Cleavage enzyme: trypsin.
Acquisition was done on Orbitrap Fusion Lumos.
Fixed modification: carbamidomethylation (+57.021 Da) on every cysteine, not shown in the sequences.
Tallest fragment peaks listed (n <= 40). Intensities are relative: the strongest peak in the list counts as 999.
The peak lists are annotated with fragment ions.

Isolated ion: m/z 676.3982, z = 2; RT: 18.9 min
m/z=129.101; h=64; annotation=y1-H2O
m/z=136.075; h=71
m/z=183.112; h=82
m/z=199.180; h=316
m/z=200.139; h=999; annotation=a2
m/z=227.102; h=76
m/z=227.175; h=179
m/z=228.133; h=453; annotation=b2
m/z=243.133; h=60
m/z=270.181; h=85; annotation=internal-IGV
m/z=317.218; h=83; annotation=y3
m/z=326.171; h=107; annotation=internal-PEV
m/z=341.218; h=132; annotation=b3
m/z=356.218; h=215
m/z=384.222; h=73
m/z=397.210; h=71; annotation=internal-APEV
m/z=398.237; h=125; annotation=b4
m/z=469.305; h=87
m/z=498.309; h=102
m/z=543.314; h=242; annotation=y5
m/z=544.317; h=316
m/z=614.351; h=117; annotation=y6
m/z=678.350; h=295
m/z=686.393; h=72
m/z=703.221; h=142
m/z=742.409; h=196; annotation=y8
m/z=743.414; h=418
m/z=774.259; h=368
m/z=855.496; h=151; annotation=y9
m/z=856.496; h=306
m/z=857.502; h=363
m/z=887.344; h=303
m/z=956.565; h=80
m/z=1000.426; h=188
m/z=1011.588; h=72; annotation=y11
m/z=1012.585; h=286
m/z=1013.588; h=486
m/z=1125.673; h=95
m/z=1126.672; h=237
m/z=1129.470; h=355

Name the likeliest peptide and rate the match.
NIIGVIGAAPEVAK - 99%